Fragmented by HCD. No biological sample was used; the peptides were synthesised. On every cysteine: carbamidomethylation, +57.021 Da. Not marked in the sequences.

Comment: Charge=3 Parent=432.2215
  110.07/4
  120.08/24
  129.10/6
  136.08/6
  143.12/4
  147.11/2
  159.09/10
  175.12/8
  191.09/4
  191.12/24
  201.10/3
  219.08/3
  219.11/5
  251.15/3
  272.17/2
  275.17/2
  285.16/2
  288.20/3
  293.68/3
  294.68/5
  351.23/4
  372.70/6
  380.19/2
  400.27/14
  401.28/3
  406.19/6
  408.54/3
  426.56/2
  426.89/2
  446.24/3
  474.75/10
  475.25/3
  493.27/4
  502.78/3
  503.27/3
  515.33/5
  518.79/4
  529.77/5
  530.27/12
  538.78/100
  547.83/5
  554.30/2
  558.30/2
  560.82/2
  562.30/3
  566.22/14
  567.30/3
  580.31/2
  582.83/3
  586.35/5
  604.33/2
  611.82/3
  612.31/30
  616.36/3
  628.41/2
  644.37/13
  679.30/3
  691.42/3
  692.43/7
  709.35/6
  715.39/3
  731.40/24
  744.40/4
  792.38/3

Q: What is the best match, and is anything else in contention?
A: AFQRLLCCAR
Assignment confidence: high, 99%

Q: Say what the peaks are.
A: y_1 = 175.12, y_3 = 406.19, y_4 = 566.22, y_5 = 679.30, y_6 = 792.38, y_7++ = 474.75, y_8++ = 538.78, y_9++ = 612.31, y_9+++ = 408.54, b_2 = 219.11, b_4 = 503.27, b_5 = 616.36, y_8-NH3++ = 530.27, b_2-H2O = 201.10, a_2 = 191.12, int(QR) = 285.16, immonium F = 120.08